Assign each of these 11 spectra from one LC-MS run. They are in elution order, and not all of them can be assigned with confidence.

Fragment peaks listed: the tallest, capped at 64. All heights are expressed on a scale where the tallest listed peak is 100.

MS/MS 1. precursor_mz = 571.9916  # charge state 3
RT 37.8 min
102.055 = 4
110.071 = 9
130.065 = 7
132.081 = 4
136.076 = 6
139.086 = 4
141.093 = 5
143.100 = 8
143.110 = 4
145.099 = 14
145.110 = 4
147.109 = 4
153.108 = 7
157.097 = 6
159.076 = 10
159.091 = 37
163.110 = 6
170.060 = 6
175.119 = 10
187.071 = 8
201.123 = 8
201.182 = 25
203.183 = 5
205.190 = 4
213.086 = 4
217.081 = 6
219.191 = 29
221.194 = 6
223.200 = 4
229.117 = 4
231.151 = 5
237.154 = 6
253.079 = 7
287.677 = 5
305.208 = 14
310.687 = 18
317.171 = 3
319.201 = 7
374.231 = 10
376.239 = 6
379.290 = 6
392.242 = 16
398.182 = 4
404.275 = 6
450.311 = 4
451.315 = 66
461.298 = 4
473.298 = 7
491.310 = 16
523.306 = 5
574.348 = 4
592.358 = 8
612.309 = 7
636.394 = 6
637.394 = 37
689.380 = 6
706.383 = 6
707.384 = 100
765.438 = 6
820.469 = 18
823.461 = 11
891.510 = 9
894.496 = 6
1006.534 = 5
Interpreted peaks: 159.076 [AN[Deamidated]-CO internal], 159.091 [imm(W)], 187.071 [AN[Deamidated] internal], 201.123 [VT internal], 217.081 [TD internal], 229.117 [DI internal], 310.687 [y2-NH3++], 319.201 [y2++], 392.242 [b1], 451.315 [y1], 473.298 [b2-H2O], 491.310 [b2], 574.348 [b3-H2O], 592.358 [b3], 637.394 [y2], 689.380 [b4-H2O], 707.384 [b4], 820.469 [b5], 823.461 [y4], 891.510 [b6], 894.496 [y5], 1006.534 [b7]
Top hit: [iTRAQ8plex]-SVTDIAN[Deamidated]AWK[iTRAQ8plex] (99%)
Calculated monoisotopic mass: 1712.9559 Da
Cleavages seen: 9 of 9
Source protein: Putative alpha-actinin, sarcomeric isoform X2 (C7M84_004825, A0A423TJG5)
Species: Penaeus vannamei
Stretches of unproven order: none

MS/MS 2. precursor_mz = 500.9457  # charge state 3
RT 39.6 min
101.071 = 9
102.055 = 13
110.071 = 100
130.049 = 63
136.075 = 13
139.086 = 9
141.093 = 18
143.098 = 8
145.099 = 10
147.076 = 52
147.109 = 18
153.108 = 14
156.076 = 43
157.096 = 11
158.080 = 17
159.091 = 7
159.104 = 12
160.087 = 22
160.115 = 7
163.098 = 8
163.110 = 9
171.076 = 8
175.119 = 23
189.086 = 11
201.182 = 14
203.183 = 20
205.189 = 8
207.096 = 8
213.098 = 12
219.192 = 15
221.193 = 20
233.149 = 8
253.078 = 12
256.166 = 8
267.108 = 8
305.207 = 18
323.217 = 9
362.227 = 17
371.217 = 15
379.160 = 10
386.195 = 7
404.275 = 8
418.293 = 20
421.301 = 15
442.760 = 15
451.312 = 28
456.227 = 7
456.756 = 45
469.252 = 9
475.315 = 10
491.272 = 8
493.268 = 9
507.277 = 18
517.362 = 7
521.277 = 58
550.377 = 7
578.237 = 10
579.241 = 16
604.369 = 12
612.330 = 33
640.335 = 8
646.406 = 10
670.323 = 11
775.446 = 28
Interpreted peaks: 101.071 [imm(Q)], 102.055 [imm(E)], 110.071 [imm(H)], 130.049 [y1-NH3], 147.076 [y1], 418.293 [b1], 456.756 [b5++], 517.362 [b2], 521.277 [b6++], 612.330 [b8-H2O++], 646.406 [b3], 775.446 [b4]
Top hit: [iTRAQ8plex]-LVEEHEISLQ (99%)
Calculated monoisotopic mass: 1499.8138 Da
Cleavages seen: 7 of 9
Source protein: Eukaryotic translation initiation factor 3 subunit A (C7M84_012979, A0A423SX84)
Position in protein: 78-87
Species: Penaeus vannamei
Stretches of unproven order: I7-L9

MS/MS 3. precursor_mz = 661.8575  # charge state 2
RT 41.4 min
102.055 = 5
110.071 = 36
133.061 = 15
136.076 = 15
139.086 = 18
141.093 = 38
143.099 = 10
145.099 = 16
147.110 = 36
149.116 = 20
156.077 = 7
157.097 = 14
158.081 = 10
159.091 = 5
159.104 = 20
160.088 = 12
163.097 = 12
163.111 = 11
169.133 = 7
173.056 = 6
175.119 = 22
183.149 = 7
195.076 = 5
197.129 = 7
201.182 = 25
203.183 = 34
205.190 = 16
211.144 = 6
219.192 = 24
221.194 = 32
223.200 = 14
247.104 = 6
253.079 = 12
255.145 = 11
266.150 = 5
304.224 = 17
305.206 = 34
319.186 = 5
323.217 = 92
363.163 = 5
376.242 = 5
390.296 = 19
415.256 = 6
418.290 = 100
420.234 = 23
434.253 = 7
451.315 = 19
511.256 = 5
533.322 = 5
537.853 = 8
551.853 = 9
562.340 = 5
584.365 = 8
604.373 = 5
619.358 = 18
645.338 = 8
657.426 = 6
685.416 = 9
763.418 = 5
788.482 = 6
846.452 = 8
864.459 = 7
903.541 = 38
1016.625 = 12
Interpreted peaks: 102.055 [imm(E)], 133.061 [y1], 173.056 [y2-NH3], 247.104 [y3], 434.253 [b1], 763.418 [b4], 846.452 [b5-H2O], 864.459 [b5]
Top hit: [iTRAQ8plex]-ESIETVIGGN (55%); else something else (45%)

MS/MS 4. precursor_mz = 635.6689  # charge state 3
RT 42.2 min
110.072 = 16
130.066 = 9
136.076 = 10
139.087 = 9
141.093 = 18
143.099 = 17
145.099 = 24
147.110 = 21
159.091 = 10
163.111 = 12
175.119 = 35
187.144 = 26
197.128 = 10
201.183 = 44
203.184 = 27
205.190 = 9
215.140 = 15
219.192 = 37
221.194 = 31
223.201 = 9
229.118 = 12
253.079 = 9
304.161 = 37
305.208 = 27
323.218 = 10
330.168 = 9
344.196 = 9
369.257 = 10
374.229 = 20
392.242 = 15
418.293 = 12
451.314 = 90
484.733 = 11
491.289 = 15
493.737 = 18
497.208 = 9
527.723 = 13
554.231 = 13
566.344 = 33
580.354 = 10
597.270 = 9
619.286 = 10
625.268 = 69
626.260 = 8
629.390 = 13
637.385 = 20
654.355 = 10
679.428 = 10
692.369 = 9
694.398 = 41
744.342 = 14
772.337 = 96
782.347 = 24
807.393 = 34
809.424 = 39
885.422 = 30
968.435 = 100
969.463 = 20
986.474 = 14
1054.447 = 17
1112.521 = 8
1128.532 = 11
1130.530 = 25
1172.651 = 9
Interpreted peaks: 159.091 [imm(W)], 392.242 [b1], 451.314 [y1], 566.344 [y2], 679.428 [y3], 692.369 [b3], 807.393 [b4], 1112.521 [b7]
Top hit: [iTRAQ8plex]-SWNDFTGNLDK[iTRAQ8plex] (90%)
Calculated monoisotopic mass: 1903.9890 Da
Cleavages seen: 7 of 10
Source protein: Putative glutamyl-tRNA synthetase, cytoplasmic (C7M84_020511, A0A3R7P5C3)
Position in protein: 1510-1520
Species: Penaeus vannamei
Stretches of unproven order: W2-N3, F5-G7

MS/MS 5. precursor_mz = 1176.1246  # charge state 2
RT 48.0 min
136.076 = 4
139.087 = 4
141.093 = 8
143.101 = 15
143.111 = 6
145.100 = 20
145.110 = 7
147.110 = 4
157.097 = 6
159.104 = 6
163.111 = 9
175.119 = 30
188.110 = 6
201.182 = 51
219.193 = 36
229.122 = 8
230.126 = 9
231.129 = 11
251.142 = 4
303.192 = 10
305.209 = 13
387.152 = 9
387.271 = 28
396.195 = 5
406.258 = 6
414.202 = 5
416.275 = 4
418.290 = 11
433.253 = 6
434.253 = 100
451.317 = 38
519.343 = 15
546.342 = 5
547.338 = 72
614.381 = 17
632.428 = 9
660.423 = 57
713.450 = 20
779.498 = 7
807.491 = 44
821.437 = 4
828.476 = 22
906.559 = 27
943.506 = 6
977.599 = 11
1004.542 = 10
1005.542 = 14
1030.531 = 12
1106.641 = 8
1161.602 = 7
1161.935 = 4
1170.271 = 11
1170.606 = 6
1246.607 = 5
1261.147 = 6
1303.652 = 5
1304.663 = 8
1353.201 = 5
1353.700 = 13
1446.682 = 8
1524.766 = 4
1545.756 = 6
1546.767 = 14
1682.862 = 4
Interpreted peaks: 136.076 [imm(Y)], 406.258 [a1], 434.253 [b1], 451.317 [y1], 519.343 [a2], 547.338 [b2], 614.381 [y2], 632.428 [a3], 660.423 [b3], 713.450 [y3], 779.498 [a4], 807.491 [b4], 828.476 [y4], 906.559 [b5], 977.599 [b6], 1106.641 [b7]
Top hit: [iTRAQ8plex]-EIIFVAETDSNDVYK[iTRAQ8plex] (99%)
Calculated monoisotopic mass: 2350.2518 Da
Cleavages seen: 11 of 14
Source protein: Dolichyl-diphosphooligosaccharide--protein glycosyltransferase subunit 2 (C7M84_014726, A0A3R7QH39)
Position in protein: 476-490
Species: Penaeus vannamei
Stretches of unproven order: T8-N11

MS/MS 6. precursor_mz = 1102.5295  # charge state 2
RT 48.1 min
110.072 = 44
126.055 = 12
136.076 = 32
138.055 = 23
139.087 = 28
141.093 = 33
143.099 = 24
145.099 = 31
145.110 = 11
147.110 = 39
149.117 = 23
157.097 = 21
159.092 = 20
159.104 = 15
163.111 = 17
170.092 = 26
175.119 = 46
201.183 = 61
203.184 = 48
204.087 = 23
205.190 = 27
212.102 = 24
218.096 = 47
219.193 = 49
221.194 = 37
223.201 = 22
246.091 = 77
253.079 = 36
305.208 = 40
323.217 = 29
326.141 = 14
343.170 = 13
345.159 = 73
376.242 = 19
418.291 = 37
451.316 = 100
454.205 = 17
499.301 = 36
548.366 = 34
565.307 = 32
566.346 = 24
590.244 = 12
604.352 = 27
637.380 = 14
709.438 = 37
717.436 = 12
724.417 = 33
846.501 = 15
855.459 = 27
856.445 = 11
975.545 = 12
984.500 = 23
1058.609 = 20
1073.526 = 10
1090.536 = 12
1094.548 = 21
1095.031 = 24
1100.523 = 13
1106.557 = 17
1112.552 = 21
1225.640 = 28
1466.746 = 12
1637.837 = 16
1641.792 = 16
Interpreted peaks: 218.096 [a2], 246.091 [b2], 345.159 [b3], 451.316 [y1], 566.346 [y2], 637.380 [y3], 724.417 [y4], 855.459 [y5], 984.500 [y6], 1094.548 [y7-H2O], 1112.552 [y7], 1225.640 [y8]
Top hit: NMVFGNC[Carbamidomethyl]GVLQEMSADK[iTRAQ8plex] (99%)
Calculated monoisotopic mass: 2203.0379 Da
Cleavages seen: 10 of 16
Source protein: Putative oxidoreductase GLYR1-like protein (C7M84_019180, A0A423SFH2)
Position in protein: 281-297
Species: Penaeus vannamei
Stretches of unproven order: N1-M2, F4-V9

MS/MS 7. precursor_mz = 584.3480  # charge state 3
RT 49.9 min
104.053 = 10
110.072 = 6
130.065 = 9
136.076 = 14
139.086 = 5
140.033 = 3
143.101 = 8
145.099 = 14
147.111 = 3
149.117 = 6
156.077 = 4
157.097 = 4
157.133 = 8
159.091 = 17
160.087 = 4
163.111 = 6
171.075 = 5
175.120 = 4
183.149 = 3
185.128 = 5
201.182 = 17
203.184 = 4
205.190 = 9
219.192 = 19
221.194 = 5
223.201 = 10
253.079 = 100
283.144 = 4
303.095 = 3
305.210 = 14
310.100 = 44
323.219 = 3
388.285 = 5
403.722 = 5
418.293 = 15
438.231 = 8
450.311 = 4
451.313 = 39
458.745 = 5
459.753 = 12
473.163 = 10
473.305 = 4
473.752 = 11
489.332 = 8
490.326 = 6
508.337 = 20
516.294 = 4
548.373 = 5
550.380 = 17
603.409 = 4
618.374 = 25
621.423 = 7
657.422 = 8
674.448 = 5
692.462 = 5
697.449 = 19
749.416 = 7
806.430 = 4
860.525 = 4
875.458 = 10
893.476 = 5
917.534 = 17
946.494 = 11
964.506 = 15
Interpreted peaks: -
Top hit: none found

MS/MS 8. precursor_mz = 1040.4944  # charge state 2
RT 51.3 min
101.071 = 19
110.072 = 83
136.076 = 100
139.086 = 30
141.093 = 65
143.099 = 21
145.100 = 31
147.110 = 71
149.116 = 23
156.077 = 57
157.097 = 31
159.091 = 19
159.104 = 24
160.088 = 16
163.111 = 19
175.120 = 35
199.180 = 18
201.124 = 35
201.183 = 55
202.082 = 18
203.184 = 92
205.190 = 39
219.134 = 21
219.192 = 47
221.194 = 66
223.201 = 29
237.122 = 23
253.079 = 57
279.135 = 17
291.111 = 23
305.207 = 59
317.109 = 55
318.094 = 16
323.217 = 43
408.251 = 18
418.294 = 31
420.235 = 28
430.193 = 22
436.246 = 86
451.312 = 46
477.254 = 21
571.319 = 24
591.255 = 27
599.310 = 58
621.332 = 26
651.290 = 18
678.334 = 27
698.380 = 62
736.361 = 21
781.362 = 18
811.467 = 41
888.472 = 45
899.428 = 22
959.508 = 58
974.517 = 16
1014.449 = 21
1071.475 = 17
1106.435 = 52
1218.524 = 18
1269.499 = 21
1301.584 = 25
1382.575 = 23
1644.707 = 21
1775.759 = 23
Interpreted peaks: 136.076 [imm(Y)], 159.091 [imm(W)], 408.251 [a1], 436.246 [b1], 571.319 [a2], 591.255 [y4], 599.310 [b2], 698.380 [b3], 811.467 [b4], 974.517 [b5], 1106.435 [y9], 1269.499 [y10], 1382.575 [y11], 1644.707 [y13]
Top hit: [iTRAQ8plex]-MYVLYPSSEDRDDW (60%); else something else (40%)

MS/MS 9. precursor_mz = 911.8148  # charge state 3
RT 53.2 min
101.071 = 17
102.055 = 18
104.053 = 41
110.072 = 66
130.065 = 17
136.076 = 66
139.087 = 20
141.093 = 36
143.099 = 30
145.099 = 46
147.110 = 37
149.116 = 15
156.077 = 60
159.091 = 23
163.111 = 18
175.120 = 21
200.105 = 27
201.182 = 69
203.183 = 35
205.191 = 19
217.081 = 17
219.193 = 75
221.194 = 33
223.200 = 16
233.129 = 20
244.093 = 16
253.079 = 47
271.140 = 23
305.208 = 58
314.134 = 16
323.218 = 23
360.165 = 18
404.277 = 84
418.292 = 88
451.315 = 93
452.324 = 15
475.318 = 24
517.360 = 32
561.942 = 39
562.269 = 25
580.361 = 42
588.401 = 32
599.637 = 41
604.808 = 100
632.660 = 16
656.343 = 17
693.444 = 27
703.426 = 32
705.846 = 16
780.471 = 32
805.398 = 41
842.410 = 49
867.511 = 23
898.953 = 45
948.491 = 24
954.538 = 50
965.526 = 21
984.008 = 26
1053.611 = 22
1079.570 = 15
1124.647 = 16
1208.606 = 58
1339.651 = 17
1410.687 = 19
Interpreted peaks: 101.071 [imm(Q)], 102.055 [imm(E)], 104.053 [imm(M)], 271.140 [AQA internal], 404.277 [b1], 451.315 [y1], 475.318 [b2], 580.361 [y2], 588.401 [b3], 693.444 [y3], 703.426 [b4], 780.471 [y4], 867.511 [y5], 954.538 [y6], 965.526 [b6], 1053.611 [y7], 1079.570 [b7], 1124.647 [y8], 1208.606 [b8], 1339.651 [b9], 1410.687 [b10]
Top hit: [iTRAQ8plex]-VALDFDNEMAQAAVSSSLEK[iTRAQ8plex] (99%)
Calculated monoisotopic mass: 2732.4152 Da
Cleavages seen: 17 of 19
Source protein: Actin 1 (C7M84_012591, A0A2H4V3F4)
Position in protein: 220-239
Species: Penaeus vannamei
Stretches of unproven order: F5-D6, Q11-A12

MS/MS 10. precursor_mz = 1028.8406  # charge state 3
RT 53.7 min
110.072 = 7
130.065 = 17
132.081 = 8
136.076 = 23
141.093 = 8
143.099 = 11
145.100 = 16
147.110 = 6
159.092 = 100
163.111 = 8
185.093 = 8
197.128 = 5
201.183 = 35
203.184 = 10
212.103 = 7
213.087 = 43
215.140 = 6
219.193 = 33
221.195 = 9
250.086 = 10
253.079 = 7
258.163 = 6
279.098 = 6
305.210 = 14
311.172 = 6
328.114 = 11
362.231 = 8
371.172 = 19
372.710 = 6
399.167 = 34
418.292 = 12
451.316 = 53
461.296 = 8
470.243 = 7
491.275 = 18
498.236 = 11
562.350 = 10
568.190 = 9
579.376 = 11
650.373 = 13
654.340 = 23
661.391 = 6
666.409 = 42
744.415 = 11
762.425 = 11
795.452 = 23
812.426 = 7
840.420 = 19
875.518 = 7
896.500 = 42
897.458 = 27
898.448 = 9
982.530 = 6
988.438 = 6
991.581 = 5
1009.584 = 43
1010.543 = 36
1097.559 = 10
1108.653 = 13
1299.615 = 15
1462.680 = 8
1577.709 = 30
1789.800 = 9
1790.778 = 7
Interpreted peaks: 136.076 [imm(Y)], 159.092 [imm(W)], 185.093 [DP-CO internal], 197.128 [LT-H2O internal], 213.087 [DP internal], 215.140 [LT internal], 279.098 [DY internal], 328.114 [DPD internal], 362.231 [b1], 399.167 [PDW internal], 451.316 [y1], 491.275 [b2], 498.236 [PDWV internal], 562.350 [y2-NH3], 579.376 [y2], 654.340 [b3], 666.409 [y3], 795.452 [y4], 812.426 [a4], 840.420 [b4], 896.500 [y5], 991.581 [y6-H2O], 1009.584 [y6], 1097.559 [b7], 1108.653 [y7], 1299.615 [b9], 1462.680 [b10], 1577.709 [b11], 1789.800 [b13]
Top hit: [iTRAQ8plex]-GEYWGLSSDYDPDWVLTESQK[iTRAQ8plex] picked at isotope +1 (99%)
Calculated monoisotopic mass: 3082.5021 Da
Cleavages seen: 16 of 20
Source protein: Acyl-CoA dehydrogenase (C7M84_017933, A0A423SIW9)
Position in protein: 78-98
Species: Penaeus vannamei
Stretches of unproven order: G5-S7, S8-D9, P12-D13

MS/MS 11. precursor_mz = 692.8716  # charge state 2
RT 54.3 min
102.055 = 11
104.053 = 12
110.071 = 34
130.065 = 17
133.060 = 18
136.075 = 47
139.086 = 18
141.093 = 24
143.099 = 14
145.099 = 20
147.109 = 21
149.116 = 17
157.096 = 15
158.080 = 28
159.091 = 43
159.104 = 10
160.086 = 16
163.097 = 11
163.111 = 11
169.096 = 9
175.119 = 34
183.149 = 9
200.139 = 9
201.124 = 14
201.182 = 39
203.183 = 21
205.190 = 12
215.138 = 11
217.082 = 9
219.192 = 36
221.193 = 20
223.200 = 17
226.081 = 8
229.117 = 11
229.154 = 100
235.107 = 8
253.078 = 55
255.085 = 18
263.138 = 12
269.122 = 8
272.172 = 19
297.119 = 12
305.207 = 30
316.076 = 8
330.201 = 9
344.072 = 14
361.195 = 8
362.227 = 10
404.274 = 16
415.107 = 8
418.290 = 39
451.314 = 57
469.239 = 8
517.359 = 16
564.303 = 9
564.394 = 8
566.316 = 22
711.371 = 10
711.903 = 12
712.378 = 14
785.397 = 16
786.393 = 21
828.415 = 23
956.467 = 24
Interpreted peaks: 229.154 [y2], 330.201 [y3], 362.227 [b1], 566.316 [b3], 828.415 [b5], 956.467 [b6]
Top hit: [iTRAQ8plex]-GGFFDQVTPL (60%); else something else (40%)

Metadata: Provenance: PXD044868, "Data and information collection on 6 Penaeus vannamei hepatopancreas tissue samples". Sampled organism(s): Penaeus vannamei. Recorded for this sample: material: hepatopancreas; treatment: white spot syndrome virus infection; time: 12 h post infection. The enzyme used for digestion was trypsin. Acquired on Q Exactive HF.